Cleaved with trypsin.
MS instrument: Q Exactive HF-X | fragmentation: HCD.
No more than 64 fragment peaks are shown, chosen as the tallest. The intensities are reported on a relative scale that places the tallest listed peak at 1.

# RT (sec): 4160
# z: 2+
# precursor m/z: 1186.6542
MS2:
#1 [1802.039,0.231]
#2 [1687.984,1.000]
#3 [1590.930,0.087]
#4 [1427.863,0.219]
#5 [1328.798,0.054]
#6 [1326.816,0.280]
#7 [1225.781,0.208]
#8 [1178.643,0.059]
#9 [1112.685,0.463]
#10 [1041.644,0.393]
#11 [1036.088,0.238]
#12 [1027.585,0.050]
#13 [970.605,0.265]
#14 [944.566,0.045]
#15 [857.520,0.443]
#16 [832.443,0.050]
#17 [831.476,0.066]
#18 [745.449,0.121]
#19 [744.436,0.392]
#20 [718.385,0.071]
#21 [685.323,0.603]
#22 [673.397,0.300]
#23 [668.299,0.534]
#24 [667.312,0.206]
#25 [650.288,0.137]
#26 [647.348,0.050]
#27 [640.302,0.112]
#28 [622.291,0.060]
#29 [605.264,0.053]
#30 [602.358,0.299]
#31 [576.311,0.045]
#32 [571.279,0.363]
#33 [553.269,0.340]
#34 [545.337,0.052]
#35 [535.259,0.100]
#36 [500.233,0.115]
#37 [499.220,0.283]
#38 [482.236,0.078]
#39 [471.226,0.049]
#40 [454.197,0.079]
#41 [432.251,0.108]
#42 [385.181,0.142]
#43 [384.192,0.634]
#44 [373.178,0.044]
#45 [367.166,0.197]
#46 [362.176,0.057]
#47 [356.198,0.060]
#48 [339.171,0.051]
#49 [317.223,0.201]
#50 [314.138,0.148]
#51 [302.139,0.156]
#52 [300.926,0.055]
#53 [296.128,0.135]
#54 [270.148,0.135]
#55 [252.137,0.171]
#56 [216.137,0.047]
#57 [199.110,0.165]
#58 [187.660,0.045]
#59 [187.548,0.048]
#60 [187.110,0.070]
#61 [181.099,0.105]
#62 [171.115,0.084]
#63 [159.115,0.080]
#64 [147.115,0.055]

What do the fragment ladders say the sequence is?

Precursor record: m/z 1186.6542 | charge 2+ | neutral mass 2371.294 Da.

Stepping through the y ions from the C-terminus, beginning from water plus a proton (19.018):
y1 147.115: +128.097 = K
y3 317.223: +170.108 = possibly A + V, or G + L/I
y4 432.251: +115.028 = D
y5 545.337: +113.086 = L/I
y6 602.358: +57.021 = G
y7 673.397: +71.039 = A
y8 744.436: +71.039 = A
y9 857.520: +113.084 = L/I
y10 970.605: +113.085 = L/I
y11 1041.644: +71.039 = A
y12 1112.685: +71.041 = A
y14 1326.816: +214.131 = possibly L/I + T
y15 1427.863: +101.047 = T
y16 1590.930: +163.067 = Y
y17 1687.984: +97.054 = P
y18 1802.039: +114.055 = N
From the last y ion to the whole peptide (MH+): 570.26 = a gap of unknown composition

b ions: N-terminus first, starting mass one proton (1.007):
b2 187.110: +186.103 = possibly S + V
b3 302.139: +115.029 = D
b? 571.279: +269.140 = a gap of unknown composition
b? 685.323: +114.044 = N

Putting the steps together: <gap 186.103>D<gap 269.140>NPYT<gap 214.131>AALLAAGLD<gap 170.108>K. This is not a full sequence. L is written for L/I.

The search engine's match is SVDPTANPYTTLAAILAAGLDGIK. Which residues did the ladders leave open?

The gap of 186.103 is SV, calculated 186.100.
The gap of 269.140 is PTA, calculated 269.138.
The gap of 214.131 is TL, calculated 214.132.
The gap of 170.108 is GI, calculated 170.106.
Total: 2371.263 Da calculated, 2371.294 Da from the precursor.

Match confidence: 0.99
Matched peaks:
- y1+, 147.115
- a2+, 159.115
- internal GL, 171.115
- internal PT-H2O, 181.099
- b2+, 187.110
- internal PT, 199.110
- internal PTA-H2O, 252.137
- internal PTA, 270.148
- internal DPT-H2O, 296.128
- b3+, 302.139
- internal DPT, 314.138
- y3+, 317.223
- internal PYT, 362.176
- internal PTAN, 384.192
- y4+, 432.251
- y5+, 545.337
- b6-H2O+, 553.269
- b6+, 571.279
- internal PYTTL, 576.311
- y6+, 602.358
- internal PYTTLA, 647.348
- b7-H2O+, 667.312
- b7-NH3+, 668.299
- y7+, 673.397
- b7+, 685.323
- y8+, 744.436
- y9+, 857.520
- y10+, 970.605
- y21-NH3++, 1027.585
- y21++, 1036.088
- y11+, 1041.644
- y12+, 1112.685
- y14+, 1326.816
- y15+, 1427.863
- y16+, 1590.930
- y17+, 1687.984
- y18+, 1802.039